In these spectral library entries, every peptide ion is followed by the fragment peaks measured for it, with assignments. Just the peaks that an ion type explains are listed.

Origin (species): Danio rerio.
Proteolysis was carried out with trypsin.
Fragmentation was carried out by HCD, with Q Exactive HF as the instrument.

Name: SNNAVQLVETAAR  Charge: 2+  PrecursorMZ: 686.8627
<peaks>
(175.118 353) [y1]
(202.082 321) [b2]
(387.162 278) [b4]
(486.230 259) [b5]
(646.344 390) [y6]
(759.442 389) [y7]
(887.496 1000) [y8]
</peaks>
Assignment confidence: confident, 99%

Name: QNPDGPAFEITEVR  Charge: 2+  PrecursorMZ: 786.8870
<peaks>
(175.119 232) [y1]
(213.088 207) [int. PD]
(225.098 257) [b2-H2O]
(226.084 277) [b2-NH3]
(243.110 399) [b2]
(270.108 264) [int. PDG]
(274.187 299) [y2]
(504.277 427) [y4]
(656.826 226) [y12-H2O²⁺]
(665.834 753) [y12²⁺]
(746.406 393) [y6]
(777.884 581) [parent-H2O²⁺]
(778.383 681) [parent-NH3²⁺]
(1061.571 403) [y9]
(1118.589 802) [y10]
(1330.645 1000) [y12]
</peaks>
Assignment confidence: confident, 99%